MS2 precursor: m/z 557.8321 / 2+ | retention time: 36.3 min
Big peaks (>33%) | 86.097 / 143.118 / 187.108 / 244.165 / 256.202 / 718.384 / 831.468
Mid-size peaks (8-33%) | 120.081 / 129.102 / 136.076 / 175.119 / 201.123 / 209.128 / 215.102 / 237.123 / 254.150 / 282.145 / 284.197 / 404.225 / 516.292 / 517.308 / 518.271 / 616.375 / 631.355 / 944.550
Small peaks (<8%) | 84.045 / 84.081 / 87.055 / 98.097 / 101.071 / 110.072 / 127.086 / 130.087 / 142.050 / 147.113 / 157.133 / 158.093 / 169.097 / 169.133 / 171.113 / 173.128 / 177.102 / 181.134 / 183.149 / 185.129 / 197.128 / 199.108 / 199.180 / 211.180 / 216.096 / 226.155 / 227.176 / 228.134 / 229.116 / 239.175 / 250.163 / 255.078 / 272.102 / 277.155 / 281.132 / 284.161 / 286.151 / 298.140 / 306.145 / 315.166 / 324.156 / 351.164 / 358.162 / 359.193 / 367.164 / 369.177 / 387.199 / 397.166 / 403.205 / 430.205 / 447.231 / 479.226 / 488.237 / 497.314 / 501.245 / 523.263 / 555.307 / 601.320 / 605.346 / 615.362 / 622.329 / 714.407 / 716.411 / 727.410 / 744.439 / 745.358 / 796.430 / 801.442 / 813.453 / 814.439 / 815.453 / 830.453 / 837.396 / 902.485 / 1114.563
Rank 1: [+57.0215]-ILISLATGNR
Estimated confidence: 0.85
Modifications: carbamidomethylation on the N-terminus
Calculated mass: 1113.6506 Da
Matched intensity: 48%
Bond coverage: 7 of 9
Residues whose order the peaks leave open: T7-N9
Assignments:
175.119	y1 +R
447.231	y4 +TGN
518.271	y5 +A
631.355	y6 +L
718.384	y7 +S
831.468	y8 +I
944.550	y9 +L
171.113	b1 +[+57.0215]-I
284.197	b2 +L
158.093	y1-NH3
430.205	y4-NH3
501.245	y5-NH3
813.453	y8-H2O
814.439	y8-NH3
143.118	a1
256.202	a2
157.133	internal-LA-CO
173.128	internal-IS-CO
185.129	internal-LA
199.180	internal-LI-CO
201.123	internal-IS
227.176	internal-LI
86.097	L/I immonium
87.055	N immonium

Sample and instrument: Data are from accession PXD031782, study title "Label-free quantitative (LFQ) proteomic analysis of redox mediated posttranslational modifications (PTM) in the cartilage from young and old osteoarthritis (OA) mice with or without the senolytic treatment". The material is from Mus musculus. The study asks whether intra-articular senolytic treatment (UBX0101, a p53/MDM2 interaction inhibitor) changes oxidative post-translational modifications (advanced glycation and lipoxidation end products) and protein abundance in knee joint cartilage of young and aged mice with surgically induced osteoarthritis. Young (10 week) and aged (19 month) male mice received anterior cruciate ligament transection and then vehicle or UBX0101 injections, and cartilage proteins were analysed by label-free proteomics. Conditions of this sample: strain: C57BL/6; material: knee joint cartilage; health: osteoarthritis (anterior cruciate ligament transection). enzyme=trypsin. The instrument was Q Exactive HF.